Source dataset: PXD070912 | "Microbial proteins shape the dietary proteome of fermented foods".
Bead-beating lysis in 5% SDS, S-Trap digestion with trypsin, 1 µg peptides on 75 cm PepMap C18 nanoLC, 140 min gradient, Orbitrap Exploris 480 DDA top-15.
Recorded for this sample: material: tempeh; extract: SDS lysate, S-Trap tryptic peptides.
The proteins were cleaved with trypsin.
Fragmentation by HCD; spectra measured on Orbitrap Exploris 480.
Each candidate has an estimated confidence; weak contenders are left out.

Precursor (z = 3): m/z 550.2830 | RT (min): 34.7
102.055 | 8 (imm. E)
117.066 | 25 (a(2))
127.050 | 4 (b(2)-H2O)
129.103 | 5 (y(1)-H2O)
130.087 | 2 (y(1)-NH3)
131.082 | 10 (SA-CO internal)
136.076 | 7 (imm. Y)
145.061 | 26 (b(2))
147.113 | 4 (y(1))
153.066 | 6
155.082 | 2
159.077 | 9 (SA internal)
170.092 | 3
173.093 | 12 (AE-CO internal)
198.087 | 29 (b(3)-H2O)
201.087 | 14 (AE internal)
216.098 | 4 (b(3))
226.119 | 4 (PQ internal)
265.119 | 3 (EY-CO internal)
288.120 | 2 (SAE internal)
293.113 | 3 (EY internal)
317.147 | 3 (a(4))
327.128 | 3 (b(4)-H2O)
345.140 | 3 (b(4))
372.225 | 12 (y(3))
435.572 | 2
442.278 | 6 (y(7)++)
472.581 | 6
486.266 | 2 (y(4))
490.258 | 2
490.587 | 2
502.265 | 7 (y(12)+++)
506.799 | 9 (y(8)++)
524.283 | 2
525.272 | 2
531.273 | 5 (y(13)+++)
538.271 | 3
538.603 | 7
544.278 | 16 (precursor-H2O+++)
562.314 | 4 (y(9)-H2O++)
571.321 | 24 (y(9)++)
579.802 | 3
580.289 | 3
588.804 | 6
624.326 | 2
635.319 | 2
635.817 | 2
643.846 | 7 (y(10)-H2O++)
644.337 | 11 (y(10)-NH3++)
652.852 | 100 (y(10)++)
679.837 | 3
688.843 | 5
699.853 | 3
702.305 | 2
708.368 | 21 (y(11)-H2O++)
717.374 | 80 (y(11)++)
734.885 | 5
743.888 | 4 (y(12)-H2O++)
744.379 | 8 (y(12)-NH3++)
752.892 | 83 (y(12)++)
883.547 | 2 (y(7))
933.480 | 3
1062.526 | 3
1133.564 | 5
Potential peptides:
1) GSAEYEELRKNPQK, very high
Mods: none | Monoisotopic mass: 1647.8216 Da | Precursor error: +3.3 ppm | Bonds covered: 10 of 13 | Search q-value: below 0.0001